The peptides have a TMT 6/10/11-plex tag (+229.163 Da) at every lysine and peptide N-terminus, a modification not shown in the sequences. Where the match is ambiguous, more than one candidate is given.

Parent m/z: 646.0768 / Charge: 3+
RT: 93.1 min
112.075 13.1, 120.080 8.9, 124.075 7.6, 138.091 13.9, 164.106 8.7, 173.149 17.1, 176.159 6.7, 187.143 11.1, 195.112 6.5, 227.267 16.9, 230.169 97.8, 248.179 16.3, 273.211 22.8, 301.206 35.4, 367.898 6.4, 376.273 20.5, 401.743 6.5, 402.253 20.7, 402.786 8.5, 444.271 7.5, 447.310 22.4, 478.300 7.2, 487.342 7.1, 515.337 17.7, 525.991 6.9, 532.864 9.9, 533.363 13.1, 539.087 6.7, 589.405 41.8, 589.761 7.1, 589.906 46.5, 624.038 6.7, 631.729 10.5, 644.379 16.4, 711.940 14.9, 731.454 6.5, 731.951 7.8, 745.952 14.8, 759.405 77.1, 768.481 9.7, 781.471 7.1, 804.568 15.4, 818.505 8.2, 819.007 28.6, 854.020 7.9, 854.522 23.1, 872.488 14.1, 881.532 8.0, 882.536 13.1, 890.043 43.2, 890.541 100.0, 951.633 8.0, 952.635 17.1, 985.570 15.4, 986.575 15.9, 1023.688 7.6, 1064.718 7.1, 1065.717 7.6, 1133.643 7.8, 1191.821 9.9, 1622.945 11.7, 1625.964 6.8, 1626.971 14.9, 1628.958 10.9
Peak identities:
376.273 y(1)
447.310 y(2)
804.568 y(3)
402.786 y(3)++
951.633 y(4)
1064.718 y(5)
532.864 y(5)++
589.405 y(6)++
818.505 y(10)++
301.206 b(1)
402.253 b(2)
515.337 b(3)
644.379 b(4)
759.405 b(5)
872.488 b(6)
985.570 b(7)
273.211 a(1)
487.342 a(3)
120.080 F immonium
230.169 whole tag
533.363 y(5)++ M+1
589.906 y(6)++ M+1
986.575 b(7) M+1
1065.717 y(5) M+1
Sequence: ATIEDILFKAK 99%
PTMs: only the fixed ones
Monoisotopic mass: 1935.2013 Da
Explained intensity: 50%
Bonds covered: 10 of 10
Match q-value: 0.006
Measured neutral mass: 1935.209 Da
Stretches of unproven order: none

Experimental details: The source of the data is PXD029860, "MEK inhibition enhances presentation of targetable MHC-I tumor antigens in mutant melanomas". The sample derives from Homo sapiens. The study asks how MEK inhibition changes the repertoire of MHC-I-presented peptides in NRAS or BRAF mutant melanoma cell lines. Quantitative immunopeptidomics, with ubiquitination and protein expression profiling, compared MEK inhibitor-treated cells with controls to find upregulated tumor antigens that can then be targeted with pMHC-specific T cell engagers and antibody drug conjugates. Sample details: strain: SK-MEL-28; material: melanoma cells. The protein sample was treated with trypsin for digestion. The instrument was Orbitrap Exploris 480, and the fragmentation method was HCD.